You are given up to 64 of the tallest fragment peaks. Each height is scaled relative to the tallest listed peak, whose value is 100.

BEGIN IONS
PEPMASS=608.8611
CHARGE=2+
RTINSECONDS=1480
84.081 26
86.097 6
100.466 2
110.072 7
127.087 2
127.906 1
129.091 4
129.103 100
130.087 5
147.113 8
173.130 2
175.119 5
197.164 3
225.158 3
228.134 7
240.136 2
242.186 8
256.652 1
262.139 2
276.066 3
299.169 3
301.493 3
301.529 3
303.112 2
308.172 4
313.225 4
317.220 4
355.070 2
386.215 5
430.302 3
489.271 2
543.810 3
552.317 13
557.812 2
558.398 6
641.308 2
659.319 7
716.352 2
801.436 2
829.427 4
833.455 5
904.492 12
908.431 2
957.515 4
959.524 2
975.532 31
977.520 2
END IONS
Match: LKAAC[Carbamidomethyl]DKLGLK
Conf.: near certain
PTMs: carbamidomethylation on C5; Calculated monoisotopic mass: 1215.7009 Da; Share of listed intensity explained: 75%; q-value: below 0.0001; Precursor neutral mass: 1215.708 Da; Order taken from the database: C5-D6
Peaks accounted for:
y1 147.11
y3 317.22
y4 430.30
y5 558.40
y7 833.46
y8 904.49
y9 975.53
y10++ 552.32
b2 242.19
b3 313.23
b6 659.32
b9 957.52
y1-H2O 129.10
y1-NH3 130.09
b2-NH3 225.16
b6-H2O 641.31
int AAC[Carbamidomethyl] 303.11
imm(K-NH3) 84.08
imm(L/I) 86.10

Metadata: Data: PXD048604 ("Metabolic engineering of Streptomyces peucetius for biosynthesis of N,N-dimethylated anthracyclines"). Sample from Streptomyces peucetius subsp. caesius. Proteins were proteolysed with trypsin. Acquisition: HCD on Q Exactive HF.